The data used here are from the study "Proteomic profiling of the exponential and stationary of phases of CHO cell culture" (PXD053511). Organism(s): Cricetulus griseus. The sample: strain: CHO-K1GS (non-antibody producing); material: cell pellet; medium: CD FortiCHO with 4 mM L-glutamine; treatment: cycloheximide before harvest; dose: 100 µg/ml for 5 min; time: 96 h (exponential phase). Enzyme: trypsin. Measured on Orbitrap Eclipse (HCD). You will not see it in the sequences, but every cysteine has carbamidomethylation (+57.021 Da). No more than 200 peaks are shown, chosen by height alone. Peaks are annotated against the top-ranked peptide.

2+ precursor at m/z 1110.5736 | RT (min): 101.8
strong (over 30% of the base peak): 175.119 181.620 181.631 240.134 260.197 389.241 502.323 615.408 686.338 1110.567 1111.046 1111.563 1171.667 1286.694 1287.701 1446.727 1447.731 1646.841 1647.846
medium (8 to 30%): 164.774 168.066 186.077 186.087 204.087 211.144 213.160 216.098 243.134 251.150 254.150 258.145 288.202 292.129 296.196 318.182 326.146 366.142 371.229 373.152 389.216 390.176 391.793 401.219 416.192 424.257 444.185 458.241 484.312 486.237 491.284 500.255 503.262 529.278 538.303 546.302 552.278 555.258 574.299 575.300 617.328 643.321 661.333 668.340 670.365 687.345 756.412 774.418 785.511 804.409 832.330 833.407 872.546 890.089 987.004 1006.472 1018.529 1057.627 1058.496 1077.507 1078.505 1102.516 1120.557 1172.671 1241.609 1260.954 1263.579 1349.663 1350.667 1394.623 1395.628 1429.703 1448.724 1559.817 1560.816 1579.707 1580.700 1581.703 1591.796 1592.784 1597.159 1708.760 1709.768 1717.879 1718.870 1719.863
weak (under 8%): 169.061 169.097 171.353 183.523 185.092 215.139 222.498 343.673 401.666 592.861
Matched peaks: 260.197 is y2; 389.241 is y3; 502.323 is y4; 615.408 is y5; 785.511 is y7; 872.546 is y8; 1057.627 is y11; 1171.667 is y13; 1286.694 is y14; 1446.727 is y15; 1559.817 is y16; 1646.841 is y17; 1717.879 is y18; 186.087 is b2; 390.176 is b4; 503.262 is b5; 574.299 is b6; 661.333 is b7; 774.418 is b8; 371.229 is y3-H2O; 484.312 is y4-H2O; 1429.703 is y15-NH3; 169.061 is b2-NH3; 373.152 is b4-NH3; 486.237 is b5-NH3; 643.321 is b7-H2O; 546.302 is a6; 1110.567 is p++; 216.098 is internal GAS; 240.134 is internal SAV-H2O; 258.145 is internal SAV; 318.182 is internal FGL; 389.216 is internal FGLA; 575.300 is b6 M+1; 1172.671 is y13 M+1; 1287.701 is y14 M+1; 1447.731 is y15 M+1; 1448.724 is y15 M+2; 1560.816 is y16 M+1; 1647.846 is y17 M+1; 1718.870 is y18 M+1; 1719.863 is y18 M+2
Shortlist:
#1 GQFGLASICN(deam)GGGGASAVLIEKL | very high, 99%
PTMs: deamidation on N10 | Formula: C96H158N26O32S | Precursor mass error: +3.2 ppm | Share of listed intensity explained: 48% | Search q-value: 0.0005 | Measured neutral mass: 2219.133 Da | Order not shown by the fragments: G1-Q2, F3-G4, G13-A15, A17-V18, K22-L23